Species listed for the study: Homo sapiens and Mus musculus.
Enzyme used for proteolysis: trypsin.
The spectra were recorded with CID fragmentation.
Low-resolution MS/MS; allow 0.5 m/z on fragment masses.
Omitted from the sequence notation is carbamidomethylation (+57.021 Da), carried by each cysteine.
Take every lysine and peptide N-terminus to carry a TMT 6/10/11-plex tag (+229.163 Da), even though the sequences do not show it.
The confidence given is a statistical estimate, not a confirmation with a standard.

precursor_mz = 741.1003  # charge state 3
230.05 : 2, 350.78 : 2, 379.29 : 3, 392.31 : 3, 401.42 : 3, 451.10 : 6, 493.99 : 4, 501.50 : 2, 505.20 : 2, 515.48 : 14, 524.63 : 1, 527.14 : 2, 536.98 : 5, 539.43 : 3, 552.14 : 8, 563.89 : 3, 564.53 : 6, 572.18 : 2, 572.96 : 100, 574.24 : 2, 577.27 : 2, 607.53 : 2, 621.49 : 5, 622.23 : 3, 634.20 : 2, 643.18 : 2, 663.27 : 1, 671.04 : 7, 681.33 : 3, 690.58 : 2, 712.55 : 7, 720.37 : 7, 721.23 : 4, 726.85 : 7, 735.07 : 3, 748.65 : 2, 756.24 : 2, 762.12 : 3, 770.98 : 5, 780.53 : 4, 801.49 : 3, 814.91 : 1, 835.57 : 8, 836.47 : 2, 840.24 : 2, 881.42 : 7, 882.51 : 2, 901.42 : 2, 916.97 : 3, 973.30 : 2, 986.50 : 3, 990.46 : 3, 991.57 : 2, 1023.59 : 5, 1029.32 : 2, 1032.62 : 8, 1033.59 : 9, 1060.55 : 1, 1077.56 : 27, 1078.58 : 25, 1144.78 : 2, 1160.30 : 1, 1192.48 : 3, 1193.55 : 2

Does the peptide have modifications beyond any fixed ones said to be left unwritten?
No, none to report.

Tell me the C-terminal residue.
Arginine, symbol R.

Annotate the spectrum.
572.96 (b6^2); 1077.56 (y9); 515.48 (b5^2); 835.57 (b11^2); 552.14 (y4); 881.42 (y7); 671.04 (b8^2); 621.49 (b7^2); 770.98 (b10^2); 780.53 (y6); 401.42 (b3^2); 801.49 (b3); 681.33 (y5); 539.43 (y9^2); 916.97 (b12^2); 1192.48 (y10); 1193.55 (y10 isotope)

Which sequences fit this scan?
KLTVEDPVTVEYITR
Chance of being right: 99%

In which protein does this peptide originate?
Proteasome subunit alpha-type 8 (PSMA8, Q8TAA3, Homo sapiens), residues 103 to 117 (shared; other genes: 1).

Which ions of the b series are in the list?
b3, b5, b6, b7, b8, b10, b11 and b12.

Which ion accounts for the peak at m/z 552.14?
The ion y4 gives the peak at m/z 552.14; it corresponds to the last 4 residues (YITR), charge 1+.

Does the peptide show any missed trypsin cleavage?
It contains 1, located after K1.